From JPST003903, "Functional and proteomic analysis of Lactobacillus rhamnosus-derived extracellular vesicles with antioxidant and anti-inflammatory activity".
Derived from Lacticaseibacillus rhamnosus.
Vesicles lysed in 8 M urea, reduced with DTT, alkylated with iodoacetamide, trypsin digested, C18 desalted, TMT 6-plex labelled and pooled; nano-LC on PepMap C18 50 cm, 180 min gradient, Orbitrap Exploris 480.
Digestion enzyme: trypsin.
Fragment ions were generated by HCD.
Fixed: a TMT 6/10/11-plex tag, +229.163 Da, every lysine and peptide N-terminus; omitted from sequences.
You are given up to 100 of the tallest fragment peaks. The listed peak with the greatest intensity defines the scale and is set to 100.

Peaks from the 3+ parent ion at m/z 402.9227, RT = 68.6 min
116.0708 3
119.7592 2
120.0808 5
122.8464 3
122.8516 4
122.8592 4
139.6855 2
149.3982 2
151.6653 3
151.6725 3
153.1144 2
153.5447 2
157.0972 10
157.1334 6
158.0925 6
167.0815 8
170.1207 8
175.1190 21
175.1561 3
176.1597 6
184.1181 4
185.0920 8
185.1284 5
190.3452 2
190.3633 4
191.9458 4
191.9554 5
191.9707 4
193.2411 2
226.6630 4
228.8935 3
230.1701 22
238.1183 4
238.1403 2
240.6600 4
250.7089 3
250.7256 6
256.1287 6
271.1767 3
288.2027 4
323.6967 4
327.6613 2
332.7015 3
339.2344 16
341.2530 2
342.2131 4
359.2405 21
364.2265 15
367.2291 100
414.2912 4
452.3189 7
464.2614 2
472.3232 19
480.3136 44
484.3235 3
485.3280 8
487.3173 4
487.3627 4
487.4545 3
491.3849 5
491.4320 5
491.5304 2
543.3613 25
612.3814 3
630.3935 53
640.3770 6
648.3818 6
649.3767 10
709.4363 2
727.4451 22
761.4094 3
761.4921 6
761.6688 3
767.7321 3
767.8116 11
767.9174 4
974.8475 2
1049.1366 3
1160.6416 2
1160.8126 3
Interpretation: HIPSAIALR
Confidence: near certain
Modified residues: only the fixed ones
Theoretical neutral mass: 1205.7447 Da
Matched intensity: 70%
Bonds covered: 8 of 8
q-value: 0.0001
Residues the ladder does not order: none
Fragment matches:
ion	m/z
int. PS-CO	157.0972
int. AI-CO	157.1334
y1-NH3	158.0925
int. PS-H2O	167.0815
y1	175.1190
b1++	184.1181
int. PS	185.0920
int. AI	185.1284
cleaved tag	230.1701
int. PSA-H2O	238.1183
b2++	240.6600
int. PSA	256.1287
y2-NH3	271.1767
y2	288.2027
b4-H2O++	323.6967
b4++	332.7015
a1	339.2344
y3-NH3	342.2131
y3	359.2405
y7++	364.2265
b1	367.2291
a2	452.3189
y4	472.3232
b2	480.3136
y5	543.3613
y6-H2O	612.3814
y6	630.3935
y7-H2O	709.4363
y7	727.4451